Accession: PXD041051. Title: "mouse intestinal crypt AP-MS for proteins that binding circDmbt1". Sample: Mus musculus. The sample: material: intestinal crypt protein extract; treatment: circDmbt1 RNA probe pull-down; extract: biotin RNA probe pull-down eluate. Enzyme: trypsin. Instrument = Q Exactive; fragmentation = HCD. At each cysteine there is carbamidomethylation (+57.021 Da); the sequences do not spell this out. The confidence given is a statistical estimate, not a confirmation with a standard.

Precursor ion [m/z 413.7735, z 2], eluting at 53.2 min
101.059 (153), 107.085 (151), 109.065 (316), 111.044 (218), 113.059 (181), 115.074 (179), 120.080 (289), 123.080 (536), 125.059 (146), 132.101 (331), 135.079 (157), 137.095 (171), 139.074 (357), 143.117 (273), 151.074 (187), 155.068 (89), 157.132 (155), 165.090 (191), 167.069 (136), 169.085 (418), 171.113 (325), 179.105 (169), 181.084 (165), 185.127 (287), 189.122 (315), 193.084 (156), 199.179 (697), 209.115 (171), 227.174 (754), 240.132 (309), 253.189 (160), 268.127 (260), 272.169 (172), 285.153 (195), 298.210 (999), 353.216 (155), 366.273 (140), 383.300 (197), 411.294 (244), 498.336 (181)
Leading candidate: LLALINGL (95%)
Cleavages seen: 5 of 7 | Taxon: Mus musculus | Order taken from the database: I5-N6
Identified fragments:
132.101 y1
171.113 y2-H2O
189.122 y2
199.179 a2
227.174 b2
285.153 y3-H2O
298.210 b3
383.300 a4
411.294 b4